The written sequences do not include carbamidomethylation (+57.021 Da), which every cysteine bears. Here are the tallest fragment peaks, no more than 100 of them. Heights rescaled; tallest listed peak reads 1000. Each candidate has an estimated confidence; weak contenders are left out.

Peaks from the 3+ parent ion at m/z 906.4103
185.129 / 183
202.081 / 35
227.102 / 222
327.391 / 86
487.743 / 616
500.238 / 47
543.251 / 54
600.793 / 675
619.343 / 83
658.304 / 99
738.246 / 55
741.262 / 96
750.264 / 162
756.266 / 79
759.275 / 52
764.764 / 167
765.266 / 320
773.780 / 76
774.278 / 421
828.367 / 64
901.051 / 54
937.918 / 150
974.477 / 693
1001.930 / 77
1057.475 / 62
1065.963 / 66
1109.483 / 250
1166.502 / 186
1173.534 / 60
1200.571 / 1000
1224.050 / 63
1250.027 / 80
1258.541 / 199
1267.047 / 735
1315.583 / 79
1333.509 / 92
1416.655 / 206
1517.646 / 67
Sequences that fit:
1) AISNNSQQSNEQTDPEPEENETKK	99%
Molecular formula: C108H173N33O49; Backbone bonds with an ion: 12 of 23; Source protein: Prolyl 3-hydroxylase OGFOD1 (OGFOD1, Q8N543); Residues whose order the peaks leave open: A1-I2, S3-N4, S9-E11, P15-E16, P17-E19, N20-K24
Assigned peaks: 185.129 b2; 202.081 internal-SN; 227.102 internal-PE; 487.743 y8^2; 500.238 b5; 543.251 y9-H2O^2; 600.793 y10^2; 619.343 y5; 658.304 y11^2; 828.367 y14-H2O^2; 937.918 y16^2; 974.477 y8; 1001.930 y17^2; 1057.475 y18-NH3^2; 1065.963 y18^2; 1109.483 y19^2; 1166.502 y20^2; 1173.534 b11; 1200.571 y10; 1258.541 y22-NH3^2; 1267.047 y22^2; 1315.583 y11; 1416.655 y12; 1517.646 b14

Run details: Taxonomy: Homo sapiens. Peptides were fragmented with HCD.